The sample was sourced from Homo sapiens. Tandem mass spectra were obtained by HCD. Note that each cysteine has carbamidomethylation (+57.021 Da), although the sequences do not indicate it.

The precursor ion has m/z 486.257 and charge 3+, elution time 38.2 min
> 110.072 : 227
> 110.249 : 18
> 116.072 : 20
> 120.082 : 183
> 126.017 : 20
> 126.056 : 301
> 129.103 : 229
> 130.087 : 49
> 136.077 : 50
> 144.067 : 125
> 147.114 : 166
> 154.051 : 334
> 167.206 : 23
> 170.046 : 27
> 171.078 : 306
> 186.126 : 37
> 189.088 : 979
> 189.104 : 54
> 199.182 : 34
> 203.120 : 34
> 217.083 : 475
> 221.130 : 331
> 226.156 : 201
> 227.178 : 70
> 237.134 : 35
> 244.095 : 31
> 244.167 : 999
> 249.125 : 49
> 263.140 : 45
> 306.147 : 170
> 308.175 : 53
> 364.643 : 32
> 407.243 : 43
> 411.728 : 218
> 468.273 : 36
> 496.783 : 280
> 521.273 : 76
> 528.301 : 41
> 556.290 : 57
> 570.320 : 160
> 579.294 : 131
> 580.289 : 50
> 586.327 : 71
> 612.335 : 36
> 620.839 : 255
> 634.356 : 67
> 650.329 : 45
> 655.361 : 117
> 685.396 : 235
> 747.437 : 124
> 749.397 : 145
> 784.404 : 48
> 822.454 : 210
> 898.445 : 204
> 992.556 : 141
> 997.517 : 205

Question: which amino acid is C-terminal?
Lysine (K)

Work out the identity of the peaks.
imm(H) at 110.072 | imm(F) at 120.082 | y(1)-H2O at 129.103 | y(1)-NH3 at 130.087 | y(1) at 147.114 | a(2) at 189.088 | b(2) at 217.083 | TF-CO internal at 221.130 | y(2)-H2O at 226.156 | HV internal at 237.134 | EN internal at 244.095 | y(2) at 244.167 | TF internal at 249.125 | TFG internal at 306.147 | GLH internal at 308.175 | GLHV internal at 407.243 | y(7)++ at 411.728 | y(8)++ at 468.273 | y(9)++ at 496.783 | y(10)++ at 570.320 | y(5) at 586.327 | y(11)-NH3++ at 612.335 | y(11)++ at 620.839 | y(6) at 685.396 | y(7) at 822.454 | y(9) at 992.556

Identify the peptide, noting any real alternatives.
SETFGLHVENVPK
Probability correct: 99%

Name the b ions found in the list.
b2.